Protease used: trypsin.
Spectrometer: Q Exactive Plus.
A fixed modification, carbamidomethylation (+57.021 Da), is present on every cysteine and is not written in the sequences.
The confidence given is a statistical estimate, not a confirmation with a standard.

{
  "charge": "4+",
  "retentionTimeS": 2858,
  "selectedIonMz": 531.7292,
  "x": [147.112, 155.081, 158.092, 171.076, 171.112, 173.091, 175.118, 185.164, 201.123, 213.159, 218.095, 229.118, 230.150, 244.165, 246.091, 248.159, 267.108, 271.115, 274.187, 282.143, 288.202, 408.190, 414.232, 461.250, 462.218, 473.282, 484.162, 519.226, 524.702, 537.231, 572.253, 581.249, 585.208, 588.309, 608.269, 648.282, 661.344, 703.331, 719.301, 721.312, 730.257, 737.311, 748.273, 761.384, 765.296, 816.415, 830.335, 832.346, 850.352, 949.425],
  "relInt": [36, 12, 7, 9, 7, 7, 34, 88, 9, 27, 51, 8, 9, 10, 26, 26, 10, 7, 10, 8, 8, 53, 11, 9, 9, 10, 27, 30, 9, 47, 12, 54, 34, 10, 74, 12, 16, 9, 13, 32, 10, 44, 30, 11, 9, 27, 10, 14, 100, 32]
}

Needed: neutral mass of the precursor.
From (m/z − 1.00728) × 4 we get 2122.888 Da.

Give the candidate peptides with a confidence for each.
GCHETYKLDGPEEAECTK
Estimated probability: 0.99

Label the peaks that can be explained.
147.11: y1, 155.08: internal GP, 201.12: internal LD-CO, 229.12: internal LD, 230.15: y2-H2O, 248.16: y2, 267.11: internal HE, 408.19: y3, 414.23: internal KLDG, 484.16: b4, 519.23: y4-H2O, 537.23: y4, 572.25: b10-H2O++, 581.25: b10++, 585.21: b5, 608.27: y5, 719.30: y6-H2O, 730.26: b6-H2O, 737.31: y6, 748.27: b6, 850.35: b15-NH3++